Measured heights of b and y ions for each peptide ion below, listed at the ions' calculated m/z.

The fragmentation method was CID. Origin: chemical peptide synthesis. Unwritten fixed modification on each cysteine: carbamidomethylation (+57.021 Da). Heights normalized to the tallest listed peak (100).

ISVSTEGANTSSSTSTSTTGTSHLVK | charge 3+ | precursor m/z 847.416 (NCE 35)
246.181 1 y2
292.182 1 y5++
300.192 1 b3
359.265 1 y3
371.216 1 y7++
387.224 3 b4
472.264 1 y9++
488.271 1 b5
496.324 1 y4
515.780 1 y10++
566.304 1 y11++
583.356 2 y5
609.820 1 y12++
617.314 3 b6
660.344 2 y13++
674.336 1 b7
684.404 1 y6
703.860 2 y14++
741.425 6 y7
745.373 1 b8
747.376 6 y15++
790.892 12 y16++
841.416 1 y17++
842.473 1 y8
859.416 1 b9
898.437 29 y18++
933.956 21 y19++
943.521 3 y9
960.463 1 b10
962.466 100 y20++
1026.988 57 y21++
1030.553 3 y10
1047.495 1 b11
1077.511 41 y22++
1131.600 2 y11
1134.527 1 b12
1170.562 21 y24++
1197.567 1 b25++
1214.078 8 y25++
1218.632 1 y12
1221.559 1 b13
1319.680 1 y13
1322.607 1 b14
1406.712 1 y14
1409.639 1 b15
1493.744 1 y15
1510.687 1 b16
1580.776 1 y16
1681.824 1 y17
1795.867 1 y18

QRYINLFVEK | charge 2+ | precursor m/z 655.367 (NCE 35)
276.155 24 y2
285.167 4 b2
318.192 1 y5++
338.182 1 b5++
375.213 28 y6++
375.224 28 y3
394.724 6 b6++
431.755 1 y7++
448.230 3 b3
468.259 7 b7++
513.287 1 y8++
517.793 4 b8++
522.292 27 y4
561.314 11 b4
582.314 6 b9++
591.338 4 y9++
635.376 8 y5
675.357 12 b5
749.419 12 y6
788.441 47 b6
862.503 4 y7
935.510 73 b7
1025.567 13 y8
1034.578 100 b8
1163.621 63 b9
1181.668 10 y9

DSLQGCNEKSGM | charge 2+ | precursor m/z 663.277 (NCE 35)
203.066 1 b2
207.080 4 y2
294.112 14 y3
316.150 8 b3
333.150 3 y6++
422.207 27 y4
441.676 1 y8++
444.209 15 b4
501.230 5 b5
505.705 22 y9++
516.724 3 b9++
551.249 24 y5
560.240 16 b10++
562.247 45 y10++
588.751 21 b11++
605.763 8 y11++
661.261 1 b6
665.292 1 y6
775.304 6 b7
825.323 13 y7
882.344 100 y8
904.346 22 b8
1010.403 19 y9
1032.442 33 b9
1119.474 18 b10
1123.487 2 y10
1176.495 12 b11

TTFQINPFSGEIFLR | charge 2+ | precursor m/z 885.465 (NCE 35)
288.203 3 y2
350.171 1 b3
435.271 19 y3
478.230 10 b4
484.764 1 y8++
533.290 1 y9++
548.355 11 y4
590.311 1 y10++
591.314 21 b5
677.398 5 y5
705.357 25 b6
710.883 8 y12++
734.420 17 y6
784.417 38 y13++
802.409 1 b7
821.452 13 y7
834.941 1 y14++
949.478 4 b8
968.520 4 y8
1036.510 5 b9
1065.573 100 y9
1093.531 2 b10
1179.616 91 y10
1222.574 6 b11
1292.700 20 y11
1335.658 14 b12
1420.758 4 y12
1482.726 4 b13
1567.827 1 y13
1595.810 6 b14

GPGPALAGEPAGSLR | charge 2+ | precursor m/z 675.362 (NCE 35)
212.103 1 b3
288.203 1 y2
309.156 1 b4
365.198 1 y7++
375.235 1 y3
380.193 10 b5
393.709 1 y8++
429.227 1 y9++
432.257 3 y4
485.769 1 y10++
493.277 28 b6
503.294 1 y5
521.288 1 y11++
564.314 22 b7
569.814 25 y12++
598.325 12 y13++
600.346 59 y6
621.336 4 b8
729.389 11 y7
750.378 14 b9
786.410 89 y8
847.431 1 b10
857.448 100 y9
918.468 2 b11
970.532 23 y10
975.489 1 b12
1041.569 4 y11
1062.521 1 b13
1138.621 3 y12
1175.605 2 b14
1195.643 7 y13

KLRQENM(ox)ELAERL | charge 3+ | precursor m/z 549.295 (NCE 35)
199.647 1 b3++
209.126 1 y3++
242.186 1 b2
263.677 1 b4++
288.203 12 y2
301.187 3 y5++
328.198 6 b5++
365.708 1 y6++
385.219 6 b6++
398.287 5 b3
417.246 22 y3
439.226 7 y7++
458.737 9 b7++
488.283 100 y4
496.247 7 y8++
523.258 30 b8++
526.346 3 b4
560.769 1 y9++
579.800 26 b9++
601.367 78 y5
615.319 10 b10++
624.798 2 y10++
655.389 10 b5
679.840 10 b11++
702.849 25 y11++
730.409 43 y6
757.891 1 b12++
759.391 87 y12++
769.432 10 b6
877.445 6 y7
916.467 1 b7
991.488 3 y8
1045.510 1 b8
1120.530 1 y9
1158.594 1 b9
1248.589 1 y10

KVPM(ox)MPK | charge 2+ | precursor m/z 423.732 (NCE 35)
147.113 1 y1
228.171 10 b2
244.166 2 y2
302.153 1 b5++
310.151 4 y5++
325.223 1 b3
359.685 1 y6++
375.206 1 y3
472.259 1 b4
522.241 1 y4
603.299 2 b5
619.294 100 y5
700.352 1 b6
718.363 21 y6

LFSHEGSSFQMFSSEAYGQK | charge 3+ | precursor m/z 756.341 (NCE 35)
243.129 2 b4++
248.132 1 y4++
261.160 5 b2
275.171 4 y2
332.193 26 y3
336.161 1 b6++
348.172 1 y6++
348.192 1 b3
435.204 5 y8++
485.251 4 b4
495.256 47 y4
508.738 10 y9++
560.757 62 b10++
566.293 44 y5
574.258 27 y10++
614.293 5 b5
626.277 62 b11++
638.287 9 y11++
671.315 7 b6
695.336 28 y6
699.811 76 b12++
711.822 9 y12++
743.327 40 b13++
782.368 55 y7
786.843 15 b14++
798.854 3 y14++
845.379 11 b8
851.364 37 b15++
869.400 100 y8
886.883 46 b16++
960.415 15 y17++
968.415 42 b17++
992.447 18 b9
996.925 12 b18++
1003.931 12 y18++
1016.468 61 y9
1060.955 25 b19++
1077.465 4 y19++
1120.506 33 b10
1147.509 24 y10
1251.546 18 b11
1398.615 4 b12
1422.636 1 y12
1572.679 1 b14

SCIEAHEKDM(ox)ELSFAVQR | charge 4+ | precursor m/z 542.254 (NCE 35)
175.119 4 y1
201.627 7 y3++
237.145 7 y4++
248.070 20 b2
303.178 32 y2
310.679 28 y5++
319.148 1 b8+++
354.195 12 y6++
357.491 3 b9+++
361.154 4 b3
402.246 85 y3
406.502 1 b10+++
414.171 5 b7++
449.517 9 b11+++
473.283 86 y4
475.259 8 y8++
478.219 78 b8++
490.197 8 b4
490.242 8 y12+++
516.222 88 b13+++
535.928 10 y13+++
548.776 1 y9++
559.607 33 y14+++
561.234 4 b5
565.245 5 b14+++
588.924 41 b15+++
602.621 4 y15+++
606.290 1 y10++
609.250 2 b10++
620.352 47 y5
640.316 100 y16+++
664.633 8 b17+++
670.337 7 y11++
673.771 22 b11++
693.659 4 y17+++
698.293 6 b6
707.383 69 y6
730.313 35 b12++
734.859 3 y12++
773.829 87 b13++
803.388 2 y13++
820.468 2 y7
827.335 4 b7
838.907 12 y14++
847.363 46 b14++
882.882 34 b15++
903.428 1 y15++
932.416 1 b16++
949.510 1 y8
955.430 1 b8
996.445 1 b17++
1039.985 1 y17++
1096.546 1 y9
1211.573 1 y10
1217.493 1 b10
1346.535 1 b11
1459.619 1 b12

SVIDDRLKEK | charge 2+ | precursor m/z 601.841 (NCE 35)
187.108 10 b2
276.155 22 y2
300.192 10 b3
337.221 3 y5++
394.735 28 y6++
400.219 2 b7++
404.250 17 y3
415.219 16 b4
452.248 10 y7++
464.267 16 b8++
508.790 68 y8++
517.334 15 y4
528.788 70 b9++
530.246 13 b5
558.325 12 y9++
673.436 56 y5
686.347 14 b6
788.462 46 y6
799.431 26 b7
903.489 40 y7
927.526 100 b8
1016.573 34 y8
1056.568 79 b9

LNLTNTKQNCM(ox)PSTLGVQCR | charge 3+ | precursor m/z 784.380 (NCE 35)
228.134 7 b2
310.153 1 y5++
335.150 6 y2
341.218 10 b3
366.695 2 y6++
393.229 1 b7++
417.219 2 y7++
442.266 9 b4
457.259 2 b8++
463.208 27 y3
509.261 35 y9++
514.280 1 b9++
556.309 7 b5
562.277 12 y4
582.779 15 y10++
594.296 7 b10++
619.298 78 y5
657.357 8 b6
662.794 16 y11++
667.813 30 b11++
716.340 3 b12++
719.815 10 y12++
732.382 26 y6
759.856 14 b13++
810.379 7 b14++
833.430 22 y7
847.892 22 y14++
866.921 21 b15++
895.432 9 b16++
898.416 30 y15++
913.510 9 b8
920.462 10 y8
944.966 12 b17++
955.438 57 y16++
1005.961 88 y17++
1008.996 8 b18++
1017.515 100 y9
1027.553 10 b9
1089.011 3 b19++
1119.525 5 y19++
1164.550 10 y10
1187.584 6 b10
1324.581 1 y11
1334.619 15 b11
1431.672 1 b12
1438.624 1 y12
1518.704 1 b13
1566.682 1 y13

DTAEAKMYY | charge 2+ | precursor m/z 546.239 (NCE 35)
182.081 36 y1
217.082 12 b2
288.119 4 b3
308.650 1 b6++
338.162 1 y5++
345.145 21 y2
374.171 1 b7++
402.683 1 y6++
417.162 16 b4
438.202 8 y7++
455.702 10 b8++
476.185 6 y3
488.199 15 b5
604.280 18 y4
616.294 5 b6
675.317 40 y5
747.334 25 b7
804.360 29 y6
875.397 40 y7
910.398 100 b8
976.444 1 y8

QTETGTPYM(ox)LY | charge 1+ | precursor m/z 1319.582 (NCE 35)
442.201 4 y3
460.204 1 b4
517.225 1 b5
605.264 2 y4
618.273 1 b6
702.317 100 y5
715.326 1 b7
803.364 8 y6
860.386 15 y7
878.389 2 b8
961.434 15 y8
1025.424 4 b9
1090.476 8 y9
1138.509 13 b10
1191.524 1 y10